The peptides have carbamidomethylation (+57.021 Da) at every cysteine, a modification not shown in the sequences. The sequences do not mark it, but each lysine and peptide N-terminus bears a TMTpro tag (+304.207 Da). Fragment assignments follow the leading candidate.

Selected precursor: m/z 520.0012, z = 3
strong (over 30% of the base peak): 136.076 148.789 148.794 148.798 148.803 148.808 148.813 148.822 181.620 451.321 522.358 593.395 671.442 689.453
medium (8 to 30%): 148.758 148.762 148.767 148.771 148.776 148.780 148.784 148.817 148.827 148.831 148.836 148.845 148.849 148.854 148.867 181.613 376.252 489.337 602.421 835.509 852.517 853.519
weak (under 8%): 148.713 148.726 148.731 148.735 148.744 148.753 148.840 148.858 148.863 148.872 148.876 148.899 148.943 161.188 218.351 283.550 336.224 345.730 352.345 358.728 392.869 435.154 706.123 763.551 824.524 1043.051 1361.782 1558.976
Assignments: y1 = 451.32 | y2 = 522.36 | y3 = 593.40 | b1 = 376.25 | b2 = 489.34 | b3 = 602.42 | b4 = 689.45 | b5 = 852.52 | b4-H2O = 671.44 | a5 = 824.52 | immonium Y = 136.08
Proposed peptide: AILSYLAAK (high)
Modified residues: only the fixed ones; Precursor mass error: +2.0 ppm; Matched intensity: 28%; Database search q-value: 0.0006; Residues the ladder does not order: none

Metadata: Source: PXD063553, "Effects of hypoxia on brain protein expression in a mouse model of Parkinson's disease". This one is from Mus musculus. The study tests whether chronic continuous hypoxia (11% oxygen) prevents neurodegeneration in a mouse Parkinson's disease model made by intrastriatal injection of alpha-synuclein preformed fibrils, with alpha-synuclein monomer as the control. Substantia nigra proteomes and phosphoproteomes from four groups (monomer or fibril injection, each under normoxia or hypoxia) were quantified by TMTpro multiplexing. Conditions of this sample: strain: C57BL/6J; material: substantia nigra; extract: phosphopeptide enrichment (Fe-NTA); method: TMTpro multiplex, Orbitrap LC-MS/MS; mixed conditions: alpha-synuclein monomer or preformed fibril injection, normoxia (21% oxygen) or hypoxia (11% oxygen). Digest: trypsin. MS/MS fragmentation: HCD.